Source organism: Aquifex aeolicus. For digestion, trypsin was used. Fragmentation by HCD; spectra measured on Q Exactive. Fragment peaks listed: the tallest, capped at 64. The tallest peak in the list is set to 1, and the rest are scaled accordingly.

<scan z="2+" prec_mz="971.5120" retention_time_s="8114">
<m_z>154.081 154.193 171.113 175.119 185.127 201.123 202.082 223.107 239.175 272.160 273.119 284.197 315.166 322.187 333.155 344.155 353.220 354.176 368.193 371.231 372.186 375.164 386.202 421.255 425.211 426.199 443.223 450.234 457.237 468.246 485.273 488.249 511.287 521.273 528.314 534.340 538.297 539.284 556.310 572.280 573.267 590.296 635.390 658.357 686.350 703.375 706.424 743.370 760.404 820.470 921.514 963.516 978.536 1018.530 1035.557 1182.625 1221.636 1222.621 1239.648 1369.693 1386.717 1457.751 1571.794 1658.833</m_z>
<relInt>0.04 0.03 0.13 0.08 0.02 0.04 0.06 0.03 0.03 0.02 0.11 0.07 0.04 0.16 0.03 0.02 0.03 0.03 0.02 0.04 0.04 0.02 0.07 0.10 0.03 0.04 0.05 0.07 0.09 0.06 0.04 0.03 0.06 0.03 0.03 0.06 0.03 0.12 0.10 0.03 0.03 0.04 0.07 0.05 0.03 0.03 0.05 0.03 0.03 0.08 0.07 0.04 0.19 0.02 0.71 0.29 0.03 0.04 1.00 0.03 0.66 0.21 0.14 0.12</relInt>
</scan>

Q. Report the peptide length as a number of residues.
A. Residue count: 19.

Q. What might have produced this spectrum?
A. VALSNAFGFGGTNATLVFR
Confidence: almost certain

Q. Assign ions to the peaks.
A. 175.12 = y1, 322.19 = y2, 421.26 = y3, 534.34 = y4, 635.39 = y5, 706.42 = y6, 820.47 = y7, 921.51 = y8, 978.54 = y9, 1035.56 = y10, 1182.63 = y11, 1239.65 = y12, 1386.72 = y13, 1457.75 = y14, 1571.79 = y15, 1658.83 = y16, 171.11 = b2, 284.20 = b3, 371.23 = b4, 485.27 = b5, 556.31 = b6, 703.38 = b7, 760.40 = b8, 1018.53 = y10-NH3, 1221.64 = y12-H2O, 1222.62 = y12-NH3, 1369.69 = y13-NH3, 353.22 = b4-H2O, 468.25 = b5-NH3, 538.30 = b6-H2O, 539.28 = b6-NH3, 686.35 = b7-NH3, 743.37 = b8-NH3, 528.31 = a6, 185.13 = int AL, 201.12 = int LS, 202.08 = int SN, 272.16 = int ALS, 273.12 = int SNA, 315.17 = int LSN, 333.16 = int NAF, 344.16 = int GTNA, 386.20 = int ALSN

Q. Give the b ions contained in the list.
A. b2, b3, b4, b5, b6, b7 and b8.

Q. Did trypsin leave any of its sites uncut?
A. Zero missed sites.

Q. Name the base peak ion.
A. The peak at m/z 1239.648 belongs to y12, i.e. the last 12 residues (GFGGTNATLVFR), charge 1+.